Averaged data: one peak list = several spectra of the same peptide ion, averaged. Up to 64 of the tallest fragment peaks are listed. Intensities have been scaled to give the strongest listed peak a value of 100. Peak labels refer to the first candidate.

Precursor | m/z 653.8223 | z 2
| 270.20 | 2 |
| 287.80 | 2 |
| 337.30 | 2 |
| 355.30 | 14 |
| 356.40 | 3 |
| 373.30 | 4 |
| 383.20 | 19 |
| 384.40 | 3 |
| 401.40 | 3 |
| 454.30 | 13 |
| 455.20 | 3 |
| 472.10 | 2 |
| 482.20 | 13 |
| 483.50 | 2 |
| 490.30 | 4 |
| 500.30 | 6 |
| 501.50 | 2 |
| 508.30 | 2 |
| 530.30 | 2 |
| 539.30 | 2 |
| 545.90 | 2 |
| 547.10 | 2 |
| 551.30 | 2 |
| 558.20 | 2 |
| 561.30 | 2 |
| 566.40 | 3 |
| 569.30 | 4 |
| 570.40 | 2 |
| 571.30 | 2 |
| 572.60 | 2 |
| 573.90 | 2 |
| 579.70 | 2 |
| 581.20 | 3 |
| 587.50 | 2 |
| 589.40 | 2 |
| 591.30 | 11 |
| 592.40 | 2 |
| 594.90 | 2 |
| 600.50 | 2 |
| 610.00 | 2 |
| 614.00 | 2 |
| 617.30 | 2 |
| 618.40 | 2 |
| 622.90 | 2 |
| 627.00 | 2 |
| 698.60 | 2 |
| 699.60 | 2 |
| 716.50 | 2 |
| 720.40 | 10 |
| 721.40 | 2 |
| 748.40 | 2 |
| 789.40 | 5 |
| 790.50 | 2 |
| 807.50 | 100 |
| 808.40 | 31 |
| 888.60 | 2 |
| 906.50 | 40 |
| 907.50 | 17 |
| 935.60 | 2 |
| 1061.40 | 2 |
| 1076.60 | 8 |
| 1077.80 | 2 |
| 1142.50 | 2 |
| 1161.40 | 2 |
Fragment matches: 490.30 -> y4; 591.30 -> y5; 720.40 -> y6; 807.50 -> y7; 906.50 -> y8; 1076.60 -> y10; 401.40 -> b4; 500.30 -> b5; 587.50 -> b6; 789.40 -> y7-H2O; 888.60 -> y8-H2O; 383.20 -> b4-H2O; 482.20 -> b5-H2O; 569.30 -> b6-H2O; 1142.50 -> b11-H2O; 373.30 -> a4; 384.40 -> b4-H2O 13C; 570.40 -> b6-H2O 13C; 592.40 -> y5 13C; 721.40 -> y6 13C; 790.50 -> y7-H2O 13C; 808.40 -> y7 13C; 907.50 -> y8 13C
Best hit: ETGLVSETEDVK
Assignment confidence: firm
Mods: none; Theoretical neutral mass: 1305.6300 Da; Matched intensity: 74%; Protein: GID complex subunit 7 (gid7, Q9UT85); Protein's organism: Schizosaccharomyces pombe

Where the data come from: Source species: Schizosaccharomyces pombe. Precursor fragmentation: CID. Fragment m/z values are accurate only to about 0.5.